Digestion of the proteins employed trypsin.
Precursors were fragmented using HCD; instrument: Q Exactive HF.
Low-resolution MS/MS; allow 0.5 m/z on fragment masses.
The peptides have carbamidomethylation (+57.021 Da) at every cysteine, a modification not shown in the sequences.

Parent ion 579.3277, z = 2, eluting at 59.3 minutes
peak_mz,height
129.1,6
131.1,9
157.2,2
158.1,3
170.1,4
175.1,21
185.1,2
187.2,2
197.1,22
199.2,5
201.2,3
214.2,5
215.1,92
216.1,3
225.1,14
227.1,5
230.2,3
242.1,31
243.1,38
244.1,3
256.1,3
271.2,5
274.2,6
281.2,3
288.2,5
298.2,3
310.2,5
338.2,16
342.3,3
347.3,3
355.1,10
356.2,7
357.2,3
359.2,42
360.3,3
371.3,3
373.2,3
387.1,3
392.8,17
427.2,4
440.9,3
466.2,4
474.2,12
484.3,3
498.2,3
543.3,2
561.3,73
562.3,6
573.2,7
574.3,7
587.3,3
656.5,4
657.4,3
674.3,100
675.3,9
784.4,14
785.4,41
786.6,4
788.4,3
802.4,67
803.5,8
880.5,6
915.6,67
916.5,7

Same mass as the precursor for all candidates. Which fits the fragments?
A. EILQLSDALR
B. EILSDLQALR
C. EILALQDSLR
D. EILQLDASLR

The answer is A. Matched b and y ions: 13 for A, 7 for B, 7 for C and 11 for D.

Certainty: 99%
Identified fragments: y1 at 175.1 | y2 at 288.2 | y3 at 359.2 | y4 at 474.2 | y5 at 561.3 | y6 at 674.3 | y7 at 802.4 | y8 at 915.6 | b2 at 243.1 | b4 at 484.3 | y1-H2O at 157.2 | y1-NH3 at 158.1 | y2-NH3 at 271.2 | y3-NH3 at 342.3 | y5-H2O at 543.3 | y7-H2O at 784.4 | y7-NH3 at 785.4 | y7-H2O^2+ at 392.8 | b2-H2O at 225.1 | b3-H2O at 338.2 | b4-H2O at 466.2 | a2 at 215.1 | y3 M+1 at 360.3 | y5 M+1 at 562.3 | y6 M+1 at 675.3 | y7-NH3 M+1 at 786.6 | y7 M+1 at 803.5 | y8 M+1 at 916.5